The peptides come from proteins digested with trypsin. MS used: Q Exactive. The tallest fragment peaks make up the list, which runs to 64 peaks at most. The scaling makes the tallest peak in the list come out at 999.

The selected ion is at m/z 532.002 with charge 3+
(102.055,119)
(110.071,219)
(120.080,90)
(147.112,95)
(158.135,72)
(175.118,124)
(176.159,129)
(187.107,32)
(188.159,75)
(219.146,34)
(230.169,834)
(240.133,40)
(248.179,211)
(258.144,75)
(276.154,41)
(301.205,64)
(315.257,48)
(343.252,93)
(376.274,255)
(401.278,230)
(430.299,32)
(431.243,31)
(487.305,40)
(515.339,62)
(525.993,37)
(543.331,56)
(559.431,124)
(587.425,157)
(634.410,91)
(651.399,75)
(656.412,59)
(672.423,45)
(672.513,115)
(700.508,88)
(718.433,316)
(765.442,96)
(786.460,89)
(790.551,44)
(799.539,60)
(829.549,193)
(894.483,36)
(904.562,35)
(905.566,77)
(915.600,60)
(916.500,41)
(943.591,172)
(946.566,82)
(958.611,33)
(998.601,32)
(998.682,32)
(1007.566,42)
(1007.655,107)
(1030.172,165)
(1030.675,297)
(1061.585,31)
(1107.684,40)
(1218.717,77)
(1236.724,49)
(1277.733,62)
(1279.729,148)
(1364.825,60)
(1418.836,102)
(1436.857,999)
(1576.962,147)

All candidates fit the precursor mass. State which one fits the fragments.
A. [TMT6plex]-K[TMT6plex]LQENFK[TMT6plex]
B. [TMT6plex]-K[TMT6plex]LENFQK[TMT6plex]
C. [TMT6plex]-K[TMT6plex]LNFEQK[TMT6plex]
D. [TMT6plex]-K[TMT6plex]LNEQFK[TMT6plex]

Answer: B, [TMT6plex]-K[TMT6plex]LENFQK[TMT6plex].

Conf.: confident
Interpreted peaks: y1 +K[TMT6plex] 376.274, y3 +FQ 651.399, y4 +N 765.442, y5 +E 894.483, y6 +L 1007.566, b1 +[TMT6plex]-K[TMT6plex] 587.425, b2 +L 700.508, b3 +E 829.549, b4 +N 943.591, b6 +FQ 1218.717, y2-NH3 487.305, a1 559.431, a2 672.513, a4 915.600, parent-H2O^3+ 525.993, imm E 102.055, imm F 120.080, cleaved tag 230.169